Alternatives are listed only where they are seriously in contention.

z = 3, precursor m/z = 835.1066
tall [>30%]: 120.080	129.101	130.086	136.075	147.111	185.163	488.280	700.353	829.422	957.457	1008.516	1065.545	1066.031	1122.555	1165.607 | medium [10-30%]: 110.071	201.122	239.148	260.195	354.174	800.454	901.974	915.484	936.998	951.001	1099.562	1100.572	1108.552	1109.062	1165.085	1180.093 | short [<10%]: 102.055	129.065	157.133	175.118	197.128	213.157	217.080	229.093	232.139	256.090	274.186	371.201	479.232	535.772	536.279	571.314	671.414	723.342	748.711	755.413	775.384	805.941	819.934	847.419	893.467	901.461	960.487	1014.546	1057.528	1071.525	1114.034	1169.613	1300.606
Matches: {"VRDLSEEQLVAIREYVDNNIK": "confident"}
Modifications: none; Calculated monoisotopic mass: 2502.3078 Da; Intensity explained: 67%; Bonds covered: 14 of 20; Protein: Small ribosomal subunit protein uS13 (rpsM, O86773); Species: Streptomyces coelicolor; Stretches of unproven order: V1-D3, L4-S5, E7-Q8, A11-R13
Labelled peaks: [(1008.516, "b17^2+"), (1122.555, "b19^2+"), (147.111, "y1"), (130.086, "y1-NH3"), (129.101, "y1-H2O"), (1065.545, "b18^2+"), (488.280, "y4"), (829.422, "parent-NH3^3+"), (136.075, "immonium Y"), (957.457, "b8"), (185.163, "internal LV-CO"), (700.353, "b6"), (120.080, "b2-NH3^2+"), (239.148, "b2-NH3"), (260.195, "y2"), (951.001, "b16^2+"), (354.174, "b3-NH3"), (201.122, "internal LS"), (229.093, "internal NN"), (1114.034, "b19-NH3^2+"), (371.201, "b3"), (217.080, "internal SE"), (819.934, "b14^2+"), (901.461, "b15^2+"), (755.413, "b13^2+"), (893.467, "y15-H2O^2+"), (1169.613, "b10"), (536.279, "b9^2+ isotope"), (479.232, "b8^2+"), (102.055, "immonium E"), (847.419, "y7-H2O"), (213.157, "internal LV"), (535.772, "b9^2+"), (571.314, "b5")]

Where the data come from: The specimen is from Streptomyces coelicolor A3(2). YEME cultures treated with 0.25 µg/ml tetracycline for 2 h; 70S ribosomes purified by sucrose gradient, urea denatured, reduced, alkylated, trypsin digested, C18 cleaned; nanoLC C18 100 min gradient, Q Exactive HCD, label-free quantification in MaxQuant. The sample: strain: A3(2); material: 70S ribosome fraction; genotype: wblC deletion mutant; treatment: tetracycline; dose: 0.25 µg/ml; time: 2 h. The protein sample was treated with trypsin for digestion. Run on Q Exactive, fragmented with HCD.